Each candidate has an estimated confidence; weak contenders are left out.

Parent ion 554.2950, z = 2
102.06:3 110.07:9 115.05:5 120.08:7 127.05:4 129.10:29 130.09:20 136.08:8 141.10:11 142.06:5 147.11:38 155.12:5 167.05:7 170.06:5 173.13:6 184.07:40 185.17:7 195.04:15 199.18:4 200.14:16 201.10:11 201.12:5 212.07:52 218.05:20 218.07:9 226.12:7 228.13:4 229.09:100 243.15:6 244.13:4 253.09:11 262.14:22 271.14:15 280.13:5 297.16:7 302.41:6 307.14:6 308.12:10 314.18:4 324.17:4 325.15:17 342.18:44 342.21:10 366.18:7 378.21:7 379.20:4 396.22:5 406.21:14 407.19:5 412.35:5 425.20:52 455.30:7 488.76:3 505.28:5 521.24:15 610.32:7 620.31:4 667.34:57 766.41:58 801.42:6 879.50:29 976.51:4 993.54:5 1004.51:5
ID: NNLVK(gg)YDK
Match probability: 0.99
Could also be: n/a
Molecular formula: C48H78N14O16
Intensity explained: 70%
Backbone bonds with an ion: 7 of 7
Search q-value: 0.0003
Protein: U5 small nuclear ribonucleoprotein 200 kDa helicase (SNRNP200, O75643)
Position in protein: 967-974
Peak labels: b_2 = 229.09, y_5 = 766.41, y_4 = 667.34, y_3 = 425.20, b_2-NH3 = 212.07, b_3 = 342.18, y_1 = 147.11, y_1-H2O = 129.10, y_6 = 879.50, y_2 = 262.14, y_1-NH3 = 130.09, b_3-NH3 = 325.15, int NL-CO = 200.14, int K(gg)YD = 521.24, int K(gg)Y = 406.21, a_2 = 201.10, int VK(gg) = 342.21, Y immonium = 136.08, int K(gg)Y-CO = 378.21, int LVK(gg) = 455.30, y_3-H2O = 407.19, int VK(gg)Y = 505.28, y_7 = 993.54, y_7-NH3 = 976.51, b_3-H2O = 324.17, int NL = 228.13, int VK(gg)YD = 620.31, a_3 = 314.18, y_2-H2O = 244.13, y_7-NH3²⁺ = 488.76

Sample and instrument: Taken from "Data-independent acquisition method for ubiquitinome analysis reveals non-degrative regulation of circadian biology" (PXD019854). The sample under study is from Homo sapiens. Conditions of this sample: strain: U2OS; material: cells; treatment: MG132 (proteasome inhibitor); dose: 10 µM; time: 4 h; medium: DMEM with 10% fetal bovine serum; extract: diGly (K-ε-GG) antibody enrichment; fraction: pool P2. Protease for the digest: trypsin. How were the spectra acquired? On Q Exactive, using HCD.